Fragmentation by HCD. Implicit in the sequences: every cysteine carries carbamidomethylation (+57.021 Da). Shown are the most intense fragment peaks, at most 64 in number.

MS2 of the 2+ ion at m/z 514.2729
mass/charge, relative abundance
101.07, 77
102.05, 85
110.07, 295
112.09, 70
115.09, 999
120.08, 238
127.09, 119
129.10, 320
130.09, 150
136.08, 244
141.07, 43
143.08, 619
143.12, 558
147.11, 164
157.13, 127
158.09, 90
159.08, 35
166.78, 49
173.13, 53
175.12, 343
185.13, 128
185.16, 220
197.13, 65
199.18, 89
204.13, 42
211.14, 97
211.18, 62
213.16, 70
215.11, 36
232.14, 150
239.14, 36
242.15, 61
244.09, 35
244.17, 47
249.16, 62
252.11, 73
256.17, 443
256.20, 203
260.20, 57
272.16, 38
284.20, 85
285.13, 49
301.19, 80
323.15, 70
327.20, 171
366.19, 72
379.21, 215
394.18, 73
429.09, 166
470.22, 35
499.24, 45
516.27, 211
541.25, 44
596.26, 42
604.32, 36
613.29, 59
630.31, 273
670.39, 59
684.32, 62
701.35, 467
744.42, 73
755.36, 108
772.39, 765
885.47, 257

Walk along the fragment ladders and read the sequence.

For the precursor at m/z 514.2729 in charge state 2+, the neutral mass is 1026.531 Da.

The y-ion series, read from the C-terminus, with a start of 19.018 (water plus a proton):
y1 175.12: +156.10 = R
y2 232.14: +57.02 = G
y3 379.21: +147.07 = F
y4 516.27: +137.06 = H
y5 630.31: +114.04 = N
y6 701.35: +71.04 = A
y7 772.39: +71.04 = A
y8 885.47: +113.08 = L/I
Subtract the last y ion from the whole peptide (MH+): 142.07 = a gap consistent with A + A

The b ions, taken from the N-terminus, build up from a proton (1.007):
b(n) 143.08: +142.07 = a gap consistent with A + A
b(n) 256.17: +113.09 = L/I
b(n) 327.20: +71.03 = A

The steps fix [142.07]LAANHFGR, where a mass stands for residues that they leave open. L stands for leucine or isoleucine, which have the same mass.

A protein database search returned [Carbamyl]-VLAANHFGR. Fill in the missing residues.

- [Carbamyl]-V: calculated 142.074, observed 142.07
Its calculated mass is 1026.536 Da, and the precursor gives 1026.531.

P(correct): 99%
Fragment assignments: imm. H at 110.07 | imm. R-NH3 at 112.09 | a1 at 115.09 | imm. F at 120.08 | b1 at 143.08 | int. LA-CO at 157.13 | y1-NH3 at 158.09 | y1 at 175.12 | int. LA at 185.13 | y2-NH3 at 215.11 | y2 at 232.14 | int. NH at 252.11 | b2 at 256.17 | int. HF at 285.13 | int. ANH at 323.15 | b3 at 327.20 | y3 at 379.21 | int. AANH at 394.18 | int. ANHF at 470.22 | y4-NH3 at 499.24 | y4 at 516.27 | y5-NH3 at 613.29 | y5 at 630.31 | y6-NH3 at 684.32 | y6 at 701.35 | y7-NH3 at 755.36 | y7 at 772.39 | y8 at 885.47